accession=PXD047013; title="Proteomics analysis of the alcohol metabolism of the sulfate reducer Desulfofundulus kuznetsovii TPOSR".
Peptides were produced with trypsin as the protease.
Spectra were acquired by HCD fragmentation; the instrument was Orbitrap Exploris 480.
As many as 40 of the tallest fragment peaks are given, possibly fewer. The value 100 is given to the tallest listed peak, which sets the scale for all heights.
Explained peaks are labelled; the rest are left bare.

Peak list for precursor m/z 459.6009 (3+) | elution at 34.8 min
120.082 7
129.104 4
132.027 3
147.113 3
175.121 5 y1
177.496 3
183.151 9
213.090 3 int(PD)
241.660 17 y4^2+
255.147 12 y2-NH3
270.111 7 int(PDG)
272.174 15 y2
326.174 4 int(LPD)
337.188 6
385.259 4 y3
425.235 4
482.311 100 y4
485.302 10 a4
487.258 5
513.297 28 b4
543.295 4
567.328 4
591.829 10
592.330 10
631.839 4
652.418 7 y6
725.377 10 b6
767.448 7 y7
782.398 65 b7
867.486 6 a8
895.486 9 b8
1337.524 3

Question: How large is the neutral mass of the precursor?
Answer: It is 1375.781 Da, since (m/z − 1.00728) × 3 gives that value.

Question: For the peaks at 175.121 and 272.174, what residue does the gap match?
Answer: The peaks are 97.053 apart, matching proline (P) with residue mass 97.053.

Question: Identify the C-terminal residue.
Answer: It is arginine (R).

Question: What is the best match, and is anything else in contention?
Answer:
* RGWLPDGLPLPR [very strong]

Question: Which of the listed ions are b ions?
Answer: b4, b6, b7 and b8.

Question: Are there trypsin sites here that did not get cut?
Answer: The count is 1, after R1.